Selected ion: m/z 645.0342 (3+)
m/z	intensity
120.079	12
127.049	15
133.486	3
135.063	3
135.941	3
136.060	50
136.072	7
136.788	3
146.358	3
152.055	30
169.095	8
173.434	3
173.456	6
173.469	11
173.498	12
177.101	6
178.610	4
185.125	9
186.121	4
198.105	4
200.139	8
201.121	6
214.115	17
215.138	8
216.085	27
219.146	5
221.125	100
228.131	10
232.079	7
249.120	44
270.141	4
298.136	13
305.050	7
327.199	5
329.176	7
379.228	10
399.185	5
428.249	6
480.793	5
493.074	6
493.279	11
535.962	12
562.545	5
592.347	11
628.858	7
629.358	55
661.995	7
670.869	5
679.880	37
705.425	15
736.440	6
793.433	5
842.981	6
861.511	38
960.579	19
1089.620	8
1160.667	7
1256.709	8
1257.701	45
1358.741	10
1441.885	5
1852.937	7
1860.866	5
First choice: TFVNITPAEVGVLVGK[Label:13C(6)15N(2)]DR[Label:13C(6)15N(4)]
Assignment confidence: very strong, 99%
Calculated mass: 1932.0799 Da | Precursor mass error: +0.4 ppm | Intensity explained: 66% | Bonds covered: 13 of 17
Peak assignments:
120.079	12	immonium F
127.049	15	?
133.486	3	?
135.063	3	?
135.941	3	?
136.060	50	?
136.072	7	?
136.788	3	?
146.358	3	?
152.055	30	?
169.095	8	int. PA
173.434	3	?
173.456	6	?
173.469	11	?
173.498	12	?
177.101	6	?
178.610	4	?
185.125	9	y1
186.121	4	int. VN-28
198.105	4	?
200.139	8	int. NI-28
201.121	6	?
214.115	17	int. VN
215.138	8	int. IT
216.085	27	?
219.146	5	?
221.125	100	a2
228.131	10	int. NI
232.079	7	?
249.120	44	b2
270.141	4	int. TPA
298.136	13	int. PAE
305.050	7	?
327.199	5	int. VNI
329.176	7	int. NIT
379.228	10	?
399.185	5	int. TPAE
428.249	6	int. VNIT
480.793	5	y9^2+
493.074	6	?
493.279	11	y4
535.962	12	?
562.545	5	?
592.347	11	y5
628.858	7	?
629.358	55	y12^2+
661.995	7	?
670.869	5	y13-18^2+
679.880	37	y13^2+
705.425	15	y6
736.440	6	y14^2+
793.433	5	y15^2+
842.981	6	y16^2+
861.511	38	y8
960.579	19	y9
1089.620	8	y10
1160.667	7	y11
1256.709	8	?
1257.701	45	y12
1358.741	10	y13
1441.885	5	?
1852.937	7	?
1860.866	5	?

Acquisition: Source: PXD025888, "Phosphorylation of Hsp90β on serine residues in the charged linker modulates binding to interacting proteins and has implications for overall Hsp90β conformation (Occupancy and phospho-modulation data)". Source organism: Homo sapiens. Acquired on Orbitrap Fusion.